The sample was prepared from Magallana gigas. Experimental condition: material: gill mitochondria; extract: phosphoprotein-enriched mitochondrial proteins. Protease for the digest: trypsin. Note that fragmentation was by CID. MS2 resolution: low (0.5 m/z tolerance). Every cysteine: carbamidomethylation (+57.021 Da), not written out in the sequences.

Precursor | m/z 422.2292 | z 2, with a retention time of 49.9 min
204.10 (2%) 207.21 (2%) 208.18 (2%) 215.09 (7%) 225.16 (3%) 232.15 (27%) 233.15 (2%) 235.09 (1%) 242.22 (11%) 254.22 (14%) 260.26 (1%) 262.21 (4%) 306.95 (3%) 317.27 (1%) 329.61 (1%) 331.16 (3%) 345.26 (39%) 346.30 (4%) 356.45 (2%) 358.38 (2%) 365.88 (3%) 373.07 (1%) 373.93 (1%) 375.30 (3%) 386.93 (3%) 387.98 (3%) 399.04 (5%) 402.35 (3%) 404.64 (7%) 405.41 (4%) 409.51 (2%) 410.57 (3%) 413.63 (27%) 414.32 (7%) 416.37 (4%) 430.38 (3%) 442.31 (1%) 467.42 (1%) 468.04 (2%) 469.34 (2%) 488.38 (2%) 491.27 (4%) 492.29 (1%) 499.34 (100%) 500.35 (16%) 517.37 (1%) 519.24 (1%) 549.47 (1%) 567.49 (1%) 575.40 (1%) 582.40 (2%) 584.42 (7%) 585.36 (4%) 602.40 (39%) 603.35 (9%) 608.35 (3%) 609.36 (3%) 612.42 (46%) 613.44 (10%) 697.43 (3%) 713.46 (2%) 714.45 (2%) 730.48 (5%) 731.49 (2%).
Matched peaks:
ion	m/z
b2+ or y2+	232.15
y3+ or b3+	345.26
y4+	402.35
y5+	499.34
y5+ iso1	500.35
a6+	584.42
y6+	612.42
y6+ iso1	613.44
Putative peptide: ACLPGIGR (0.99)
Modifications: only the fixed ones; Molecular formula: C35H62N12O10S; Theoretical neutral mass: 842.4433 Da; Share of listed intensity explained: 51%; Precursor neutral mass: 842.444 Da; Residues whose order the peaks leave open: A1-C2, G5-R8